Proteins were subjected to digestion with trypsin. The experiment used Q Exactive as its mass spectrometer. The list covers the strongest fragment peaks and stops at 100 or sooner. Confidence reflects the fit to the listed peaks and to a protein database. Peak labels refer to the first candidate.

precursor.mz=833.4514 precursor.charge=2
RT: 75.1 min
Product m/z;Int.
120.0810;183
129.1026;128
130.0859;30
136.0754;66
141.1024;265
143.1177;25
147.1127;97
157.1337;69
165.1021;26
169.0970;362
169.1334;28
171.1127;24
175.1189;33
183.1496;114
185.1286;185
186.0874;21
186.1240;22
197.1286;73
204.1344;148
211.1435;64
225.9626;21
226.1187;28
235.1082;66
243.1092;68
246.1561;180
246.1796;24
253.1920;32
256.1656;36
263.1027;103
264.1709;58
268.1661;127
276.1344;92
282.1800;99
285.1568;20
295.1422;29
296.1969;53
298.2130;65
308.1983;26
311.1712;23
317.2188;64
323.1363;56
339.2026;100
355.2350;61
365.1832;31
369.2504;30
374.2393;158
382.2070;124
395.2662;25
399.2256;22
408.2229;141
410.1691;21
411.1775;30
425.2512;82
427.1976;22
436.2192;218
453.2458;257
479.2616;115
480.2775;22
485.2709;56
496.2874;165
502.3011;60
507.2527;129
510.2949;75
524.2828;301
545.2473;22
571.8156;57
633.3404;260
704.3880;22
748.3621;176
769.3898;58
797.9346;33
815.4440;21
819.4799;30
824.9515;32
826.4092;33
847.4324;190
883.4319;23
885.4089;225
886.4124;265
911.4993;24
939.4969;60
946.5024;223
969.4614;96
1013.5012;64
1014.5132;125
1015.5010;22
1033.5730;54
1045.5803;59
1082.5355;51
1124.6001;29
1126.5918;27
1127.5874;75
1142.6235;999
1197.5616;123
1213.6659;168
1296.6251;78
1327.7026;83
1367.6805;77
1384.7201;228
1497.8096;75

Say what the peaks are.
129.1026 y1-H2O, 130.0859 y1-NH3, 141.1024 a2, 143.1177 internal LG-CO, 147.1127 y1, 169.0970 b2, 169.1334 internal PV-CO, 171.1127 internal LG, 183.1496 internal PL-CO, 186.0874 internal NA, 186.1240 y2-H2O, 197.1286 internal PV, 204.1344 y2, 211.1435 internal PL, 243.1092 internal GNA, 264.1709 b3-H2O, 268.1661 internal PLG, 282.1800 b3, 285.1568 internal LGN, 296.1969 internal PVV, 298.2130 internal VVV, 317.2188 y3, 339.2026 b4, 374.2393 y4, 382.2070 internal PLGN, 395.2662 internal PVVV, 425.2512 a5, 436.2192 b5-NH3, 453.2458 b5, 485.2709 y5-NH3, 496.2874 a6, 502.3011 y5, 507.2527 b6-NH3, 510.2949 internal PVVVD, 524.2828 b6, 571.8156 y11²⁺, 633.3404 y6, 748.3621 y7, 797.9346 y16²⁺, 819.4799 b9, 847.4324 y8, 946.5024 y9, 1033.5730 b11, 1045.5803 y10, 1142.6235 y11, 1213.6659 y12, 1327.7026 y13, 1384.7201 y14, 1497.8096 y15

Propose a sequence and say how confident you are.
- APLGNAPVVVDMQGLGK | 99%

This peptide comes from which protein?
Beta-galactosidase (LOC101260450, A0A3Q7I5X6), residues 625 to 641.

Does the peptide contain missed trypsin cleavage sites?
No, none.

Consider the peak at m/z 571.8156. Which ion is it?
For m/z 571.8156, the assignment is y11²⁺: the last 11 residues (PVVVDMQGLGK), charge 2+.